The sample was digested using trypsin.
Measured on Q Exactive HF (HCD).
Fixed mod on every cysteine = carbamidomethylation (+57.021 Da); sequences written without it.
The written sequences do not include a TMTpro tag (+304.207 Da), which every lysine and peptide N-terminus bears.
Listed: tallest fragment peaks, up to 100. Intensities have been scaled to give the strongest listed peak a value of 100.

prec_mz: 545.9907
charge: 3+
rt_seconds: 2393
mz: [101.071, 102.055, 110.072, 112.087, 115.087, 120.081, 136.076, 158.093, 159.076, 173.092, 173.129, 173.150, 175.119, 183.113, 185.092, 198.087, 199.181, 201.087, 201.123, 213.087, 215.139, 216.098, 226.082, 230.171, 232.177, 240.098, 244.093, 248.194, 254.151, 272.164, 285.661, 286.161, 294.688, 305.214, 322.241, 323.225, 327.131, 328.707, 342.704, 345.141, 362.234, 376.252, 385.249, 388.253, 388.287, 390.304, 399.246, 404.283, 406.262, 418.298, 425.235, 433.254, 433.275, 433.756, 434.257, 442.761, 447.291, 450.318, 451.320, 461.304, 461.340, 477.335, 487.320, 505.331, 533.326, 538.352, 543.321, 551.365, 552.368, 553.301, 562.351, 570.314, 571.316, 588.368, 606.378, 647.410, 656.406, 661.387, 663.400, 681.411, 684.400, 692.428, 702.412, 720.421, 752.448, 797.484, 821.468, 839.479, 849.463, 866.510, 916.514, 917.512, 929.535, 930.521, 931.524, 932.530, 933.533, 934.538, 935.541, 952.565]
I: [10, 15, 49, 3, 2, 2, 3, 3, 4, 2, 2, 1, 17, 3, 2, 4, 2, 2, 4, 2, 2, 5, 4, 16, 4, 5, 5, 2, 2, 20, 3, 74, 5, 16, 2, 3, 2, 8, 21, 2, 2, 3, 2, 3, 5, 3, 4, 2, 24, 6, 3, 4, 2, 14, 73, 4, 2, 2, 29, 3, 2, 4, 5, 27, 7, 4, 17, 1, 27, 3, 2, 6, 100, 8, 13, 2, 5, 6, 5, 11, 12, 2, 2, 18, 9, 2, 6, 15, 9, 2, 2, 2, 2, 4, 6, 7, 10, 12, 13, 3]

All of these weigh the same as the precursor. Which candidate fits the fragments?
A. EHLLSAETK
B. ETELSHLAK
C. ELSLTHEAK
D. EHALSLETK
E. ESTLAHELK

A, sequence EHLLSAETK. The matched b and y ions number 15 for A, 2 for B, 2 for C, 7 for D and 2 for E.

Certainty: 99%
Annotation: 451.320 y1, 552.368 y2, 681.411 y3, 752.448 y4, 839.479 y5, 952.565 y6, 533.326 y7++, 434.257 b1, 571.316 b2, 286.161 b2++, 684.400 b3, 342.704 b3++, 797.484 b4, 399.246 b4++, 442.761 b5++, 663.400 y3-H2O, 821.468 y5-H2O, 935.541 y6-NH3, 553.301 b2-H2O, 866.510 b5-H2O, 433.756 b5-H2O++, 406.262 a1, 543.321 a2, 656.406 a3, 159.076 int SA, 173.092 int AE-CO, 173.129 int LS-CO, 183.113 int LS-H2O, 201.087 int AE, 201.123 int LS, 102.055 imm E, 110.072 imm H, 305.214 cleaved tag